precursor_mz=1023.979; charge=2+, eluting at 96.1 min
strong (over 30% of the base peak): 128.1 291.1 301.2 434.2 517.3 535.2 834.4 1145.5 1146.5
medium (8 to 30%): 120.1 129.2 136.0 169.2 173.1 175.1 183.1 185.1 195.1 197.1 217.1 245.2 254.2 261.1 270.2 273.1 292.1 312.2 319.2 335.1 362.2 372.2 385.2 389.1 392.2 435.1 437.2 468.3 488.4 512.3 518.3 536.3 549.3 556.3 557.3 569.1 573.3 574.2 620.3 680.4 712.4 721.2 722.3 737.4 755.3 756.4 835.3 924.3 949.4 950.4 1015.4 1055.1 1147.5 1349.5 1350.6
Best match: (+42.01)-LYDTYGFPVDLTADVC(+57.02)R (probable, 85%)
Formula: C92H135N21O30S | Calculated mass: 2045.9404 Da | Intensity explained: 49% | Precursor neutral mass: 2045.943 Da | Order not fixed by the main ion series: L1-Y2, D3-T4, P8-V9, D14-V15
Peak identities:
ion	m/z
y3 or b3	434.2
y10	1145.5
b2-H2O	301.2
b4-H2O	517.3
a2	291.1
a1	128.1
y7	834.4
b4	535.2
y1	175.1
y10²⁺	573.3
b4-H2O M+1	518.3
y12	1349.5
y8	949.4
b2	319.2
Y immonium	136.0
y6	721.2
b6	755.3
y5	620.3
F immonium	120.1
y12 M+1	1350.6
y7 M+1	835.3
y4	549.3
y2	335.1

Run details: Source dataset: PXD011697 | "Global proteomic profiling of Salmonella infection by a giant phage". The sample analysed here came from Salmonella phage SPN3US. Sample details: material: cells; medium: M9CA medium with glucose. The protease here was trypsin. MS used: Orbitrap Fusion Lumos. Low-resolution MS/MS; allow 0.5 m/z on fragment masses.